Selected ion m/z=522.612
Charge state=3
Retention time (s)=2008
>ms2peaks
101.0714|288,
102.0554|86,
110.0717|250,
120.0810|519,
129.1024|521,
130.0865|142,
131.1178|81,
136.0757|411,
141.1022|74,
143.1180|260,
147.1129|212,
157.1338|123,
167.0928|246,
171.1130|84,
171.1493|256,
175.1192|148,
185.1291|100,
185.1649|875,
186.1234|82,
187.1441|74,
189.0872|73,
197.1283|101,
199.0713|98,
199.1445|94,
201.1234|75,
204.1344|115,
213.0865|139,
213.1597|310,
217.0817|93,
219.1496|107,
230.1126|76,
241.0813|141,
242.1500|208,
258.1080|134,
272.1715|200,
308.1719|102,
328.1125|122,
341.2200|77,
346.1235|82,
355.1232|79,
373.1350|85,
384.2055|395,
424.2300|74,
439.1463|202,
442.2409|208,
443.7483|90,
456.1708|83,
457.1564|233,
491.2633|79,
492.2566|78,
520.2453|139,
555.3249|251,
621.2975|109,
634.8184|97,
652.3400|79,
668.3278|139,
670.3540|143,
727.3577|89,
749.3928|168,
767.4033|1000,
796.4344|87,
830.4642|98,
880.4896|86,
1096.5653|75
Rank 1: VLQEDTLPDLH(cam)TK
Confidence in the match: fair, 75%
Neutral mass: 1564.814 Da
Marked peaks: 101.07: imm Q, 102.06: imm E, 110.07: imm H, 129.10: y1-H2O, 130.09: y1-NH3, 147.11: y1, 185.16: a2, 189.09: internal DT-CO, 199.07: internal DT-H2O, 213.09: internal PD, 213.16: b2, 217.08: internal DT, 230.11: internal QE-CO, 242.15: internal LQ, 258.11: internal QE, 308.17: internal LH(cam), 328.11: internal EDT-H2O, 341.22: b3, 346.12: internal EDT, 355.12: internal QED-H2O, 373.14: internal QED, 384.21: y6++, 424.23: y3-H2O, 442.24: y3, 555.32: y4, 621.30: internal PDLH(cam)T, 652.34: y5-H2O, 668.33: b6-H2O, 670.35: y5, 749.39: y6-H2O, 767.40: y6, 880.49: y7, 1096.57: y9

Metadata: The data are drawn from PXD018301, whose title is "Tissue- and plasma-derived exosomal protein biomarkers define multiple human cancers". The study's record names Homo sapiens and Mus musculus. The sample: strain: 4T1 (breast cancer cell line); material: exosomes from cell culture supernatant; extract: sequential ultracentrifugation, tryptic digest. The sample was digested using trypsin. Fragmentation technique: HCD.